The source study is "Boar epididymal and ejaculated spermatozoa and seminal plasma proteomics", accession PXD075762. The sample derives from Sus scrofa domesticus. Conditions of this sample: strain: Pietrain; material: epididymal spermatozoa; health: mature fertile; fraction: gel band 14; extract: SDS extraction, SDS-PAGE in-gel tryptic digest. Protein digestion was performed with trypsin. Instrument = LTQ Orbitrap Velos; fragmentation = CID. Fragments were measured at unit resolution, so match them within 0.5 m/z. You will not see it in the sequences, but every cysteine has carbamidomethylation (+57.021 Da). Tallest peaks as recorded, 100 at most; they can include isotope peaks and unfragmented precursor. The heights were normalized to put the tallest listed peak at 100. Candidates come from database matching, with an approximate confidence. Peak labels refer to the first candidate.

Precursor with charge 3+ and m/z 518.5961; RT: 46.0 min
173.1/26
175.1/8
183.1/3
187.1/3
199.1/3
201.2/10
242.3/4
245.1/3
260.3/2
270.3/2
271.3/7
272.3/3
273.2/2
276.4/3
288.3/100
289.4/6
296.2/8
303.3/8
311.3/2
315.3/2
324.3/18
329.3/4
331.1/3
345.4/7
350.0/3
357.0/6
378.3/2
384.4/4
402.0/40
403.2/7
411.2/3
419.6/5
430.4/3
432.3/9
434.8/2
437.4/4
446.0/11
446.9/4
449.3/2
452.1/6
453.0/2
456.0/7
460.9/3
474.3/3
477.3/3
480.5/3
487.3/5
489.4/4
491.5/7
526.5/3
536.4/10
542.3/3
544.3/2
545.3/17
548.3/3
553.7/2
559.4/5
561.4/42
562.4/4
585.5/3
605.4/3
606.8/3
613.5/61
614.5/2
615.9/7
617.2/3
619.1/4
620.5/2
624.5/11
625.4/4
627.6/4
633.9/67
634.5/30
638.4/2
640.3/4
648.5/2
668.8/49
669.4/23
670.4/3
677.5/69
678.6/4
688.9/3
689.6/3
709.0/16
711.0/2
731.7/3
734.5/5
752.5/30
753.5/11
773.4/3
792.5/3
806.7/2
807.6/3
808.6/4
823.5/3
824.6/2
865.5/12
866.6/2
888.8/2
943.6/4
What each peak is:
175.1 → y1 +R
303.3 → y2 +Q
432.3 → y3 +E
545.3 → y4 +L
613.5 → y9++
677.5 → y10++ +Q
201.2 → b2 +SL
183.1 → b2-H2O
173.1 → a2
Proposed sequence: SLQWEHEVLEQR
Probability correct: 98%
PTMs: none; Molecular formula: C68H104N20O22; Calculated monoisotopic mass: 1552.7634 Da; Mass error: +2.0 ppm; Backbone bonds with an ion: 6 of 11; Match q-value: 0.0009